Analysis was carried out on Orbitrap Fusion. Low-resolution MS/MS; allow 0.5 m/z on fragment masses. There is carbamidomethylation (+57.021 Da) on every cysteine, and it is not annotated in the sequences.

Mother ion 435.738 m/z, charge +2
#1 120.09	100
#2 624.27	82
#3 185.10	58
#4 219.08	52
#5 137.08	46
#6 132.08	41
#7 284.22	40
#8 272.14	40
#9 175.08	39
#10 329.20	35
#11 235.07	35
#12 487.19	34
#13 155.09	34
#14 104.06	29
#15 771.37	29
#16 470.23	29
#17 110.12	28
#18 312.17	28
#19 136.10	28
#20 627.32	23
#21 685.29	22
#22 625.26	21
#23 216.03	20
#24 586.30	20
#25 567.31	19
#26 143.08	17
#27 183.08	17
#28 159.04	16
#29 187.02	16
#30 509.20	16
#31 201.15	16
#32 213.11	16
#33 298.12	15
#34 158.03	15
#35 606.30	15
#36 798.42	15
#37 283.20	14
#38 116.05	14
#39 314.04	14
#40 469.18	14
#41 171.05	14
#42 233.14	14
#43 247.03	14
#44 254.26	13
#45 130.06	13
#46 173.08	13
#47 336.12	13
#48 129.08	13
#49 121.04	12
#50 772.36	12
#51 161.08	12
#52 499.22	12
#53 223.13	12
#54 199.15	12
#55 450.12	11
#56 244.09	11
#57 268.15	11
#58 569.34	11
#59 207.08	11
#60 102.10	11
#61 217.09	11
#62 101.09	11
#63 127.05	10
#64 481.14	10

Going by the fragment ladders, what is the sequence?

Precursor m/z 435.738 at 2+ works out to 869.461 Da neutral mass.

y series, reading in from the C-terminus, initial value water plus a proton (19.018):
y 185.10: +166.08 = a stretch that the mass alone does not identify
y 314.04: +128.94 = E
y 470.23: +156.19 = a gap, perhaps R, or G + V
y 567.31: +97.08 = P
y 624.27: +56.96 = G
y 771.37: +147.10 = F
MH+ - last y ion: 99.10 = V

These singly charged ions give only part of the sequence: VFGP<gap 156.19>E<gap 166.08>.

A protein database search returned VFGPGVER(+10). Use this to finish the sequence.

GV weighs 156.090, for the gap of 156.19.
R(+10) weighs 166.109, for the gap of 166.08.
Whole peptide: calculated 869.463 Da, measured 869.461.

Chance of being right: 0.99
Assignments:
* 185.10 = y1 +R(+10)
* 314.04 = y2 +E
* 470.23 = y4 +GV
* 567.31 = y5 +P
* 284.22 = y5(2+)
* 624.27 = y6 +G
* 771.37 = y7 +F
* 247.03 = b2 +VF
* 606.30 = y6-18
* 219.08 = a2
* 120.09 = Imm-F
* 625.26 = y6 isotope
* 772.36 = y7 isotope